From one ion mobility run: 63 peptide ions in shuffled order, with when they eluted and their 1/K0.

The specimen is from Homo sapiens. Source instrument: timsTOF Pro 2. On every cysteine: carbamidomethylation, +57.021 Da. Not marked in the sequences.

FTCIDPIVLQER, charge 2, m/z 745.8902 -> 1/K0 1.052, RT 74.5 min
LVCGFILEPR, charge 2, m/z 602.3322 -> 1/K0 0.959, RT 72.4 min
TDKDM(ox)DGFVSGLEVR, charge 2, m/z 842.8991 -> 1/K0 1.079, RT 58.3 min
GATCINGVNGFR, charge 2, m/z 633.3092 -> 1/K0 0.962, RT 49.8 min
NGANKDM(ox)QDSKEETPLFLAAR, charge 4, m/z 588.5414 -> 1/K0 0.879, RT 52.7 min
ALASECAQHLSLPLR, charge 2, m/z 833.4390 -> 1/K0 1.147, RT 61.2 min
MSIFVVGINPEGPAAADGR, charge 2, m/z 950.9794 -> 1/K0 1.154, RT 85.3 min
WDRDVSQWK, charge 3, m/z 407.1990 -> 1/K0 0.743, RT 43.3 min
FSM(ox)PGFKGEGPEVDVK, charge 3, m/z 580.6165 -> 1/K0 0.865, RT 54.7 min
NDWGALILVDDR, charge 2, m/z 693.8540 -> 1/K0 0.991, RT 84.1 min
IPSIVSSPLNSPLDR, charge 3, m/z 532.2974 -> 1/K0 0.852, RT 76.8 min
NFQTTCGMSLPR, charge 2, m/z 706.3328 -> 1/K0 1.012, RT 57.2 min
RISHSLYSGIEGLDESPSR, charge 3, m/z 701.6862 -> 1/K0 0.933, RT 55.8 min
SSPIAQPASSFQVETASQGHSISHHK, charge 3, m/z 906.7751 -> 1/K0 1.097, RT 46.8 min
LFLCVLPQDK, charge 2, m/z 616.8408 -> 1/K0 0.962, RT 75.9 min
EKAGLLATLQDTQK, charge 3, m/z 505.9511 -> 1/K0 0.831, RT 56.2 min
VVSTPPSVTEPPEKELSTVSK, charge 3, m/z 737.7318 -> 1/K0 0.958, RT 58.2 min
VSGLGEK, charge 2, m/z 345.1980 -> 1/K0 0.722, RT 14.3 min
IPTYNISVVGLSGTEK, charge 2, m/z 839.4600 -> 1/K0 1.100, RT 75.1 min
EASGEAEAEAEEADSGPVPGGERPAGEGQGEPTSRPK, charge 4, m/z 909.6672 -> 1/K0 1.083, RT 45.4 min
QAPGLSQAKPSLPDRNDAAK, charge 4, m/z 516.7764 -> 1/K0 0.894, RT 41.0 min
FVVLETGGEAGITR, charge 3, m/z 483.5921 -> 1/K0 0.835, RT 65.1 min
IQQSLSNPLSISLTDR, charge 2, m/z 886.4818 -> 1/K0 1.141, RT 76.7 min
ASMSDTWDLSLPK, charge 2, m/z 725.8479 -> 1/K0 1.021, RT 76.2 min
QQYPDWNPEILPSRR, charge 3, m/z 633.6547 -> 1/K0 0.934, RT 65.5 min
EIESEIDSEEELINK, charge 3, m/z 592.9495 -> 1/K0 0.890, RT 68.3 min
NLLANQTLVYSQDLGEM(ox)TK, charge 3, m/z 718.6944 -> 1/K0 0.992, RT 74.0 min
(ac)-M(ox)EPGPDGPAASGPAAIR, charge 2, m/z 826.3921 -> 1/K0 1.076, RT 57.5 min
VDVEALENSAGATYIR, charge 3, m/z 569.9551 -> 1/K0 0.894, RT 72.0 min
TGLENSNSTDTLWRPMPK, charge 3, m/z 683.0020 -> 1/K0 0.943, RT 60.2 min
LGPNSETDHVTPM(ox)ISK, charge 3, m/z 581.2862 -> 1/K0 0.862, RT 44.2 min
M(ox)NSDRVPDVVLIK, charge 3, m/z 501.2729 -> 1/K0 0.866, RT 58.7 min
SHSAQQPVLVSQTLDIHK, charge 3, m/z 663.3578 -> 1/K0 0.972, RT 53.1 min
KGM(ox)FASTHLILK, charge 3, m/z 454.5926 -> 1/K0 0.798, RT 42.9 min
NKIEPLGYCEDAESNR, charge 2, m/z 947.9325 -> 1/K0 1.146, RT 44.7 min
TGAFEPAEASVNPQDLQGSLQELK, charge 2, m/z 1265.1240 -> 1/K0 1.311, RT 83.1 min
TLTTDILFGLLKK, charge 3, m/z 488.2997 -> 1/K0 0.806, RT 93.3 min
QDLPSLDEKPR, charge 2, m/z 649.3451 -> 1/K0 0.990, RT 43.5 min
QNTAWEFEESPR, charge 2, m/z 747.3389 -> 1/K0 1.034, RT 56.9 min
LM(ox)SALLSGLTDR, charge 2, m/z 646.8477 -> 1/K0 0.966, RT 69.5 min
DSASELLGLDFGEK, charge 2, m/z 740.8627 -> 1/K0 1.022, RT 85.0 min
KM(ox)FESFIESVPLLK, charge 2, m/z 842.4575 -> 1/K0 1.105, RT 83.0 min
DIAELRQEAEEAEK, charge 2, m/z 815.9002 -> 1/K0 1.125, RT 57.3 min
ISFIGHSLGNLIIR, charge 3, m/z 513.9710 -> 1/K0 0.831, RT 80.6 min
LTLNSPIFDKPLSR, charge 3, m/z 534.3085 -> 1/K0 0.825, RT 70.2 min
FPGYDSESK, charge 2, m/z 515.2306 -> 1/K0 0.874, RT 38.5 min
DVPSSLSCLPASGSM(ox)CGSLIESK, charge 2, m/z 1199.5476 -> 1/K0 1.276, RT 73.5 min
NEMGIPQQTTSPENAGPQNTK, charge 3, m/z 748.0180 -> 1/K0 0.918, RT 49.1 min
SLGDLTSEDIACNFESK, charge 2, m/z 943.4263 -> 1/K0 1.132, RT 75.3 min
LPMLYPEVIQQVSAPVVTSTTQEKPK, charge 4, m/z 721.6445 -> 1/K0 1.012, RT 89.1 min
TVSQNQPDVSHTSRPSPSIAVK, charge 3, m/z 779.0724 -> 1/K0 0.975, RT 40.2 min
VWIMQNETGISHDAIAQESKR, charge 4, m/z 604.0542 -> 1/K0 0.911, RT 59.8 min
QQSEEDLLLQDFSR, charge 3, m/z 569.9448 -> 1/K0 0.874, RT 78.3 min
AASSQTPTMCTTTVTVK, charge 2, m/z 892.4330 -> 1/K0 1.121, RT 48.4 min
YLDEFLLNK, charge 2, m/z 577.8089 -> 1/K0 0.925, RT 73.7 min
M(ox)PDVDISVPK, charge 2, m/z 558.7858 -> 1/K0 0.913, RT 55.5 min
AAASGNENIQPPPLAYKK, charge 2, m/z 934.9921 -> 1/K0 1.179, RT 49.6 min
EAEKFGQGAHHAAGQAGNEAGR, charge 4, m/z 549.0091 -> 1/K0 0.818, RT 23.7 min
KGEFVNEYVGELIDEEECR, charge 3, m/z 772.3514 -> 1/K0 0.938, RT 81.4 min
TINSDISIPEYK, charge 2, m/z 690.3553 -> 1/K0 1.001, RT 62.3 min
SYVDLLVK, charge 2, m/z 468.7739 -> 1/K0 0.854, RT 67.1 min
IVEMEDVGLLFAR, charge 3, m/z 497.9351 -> 1/K0 0.824, RT 91.0 min
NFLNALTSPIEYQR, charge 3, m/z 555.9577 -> 1/K0 0.846, RT 84.5 min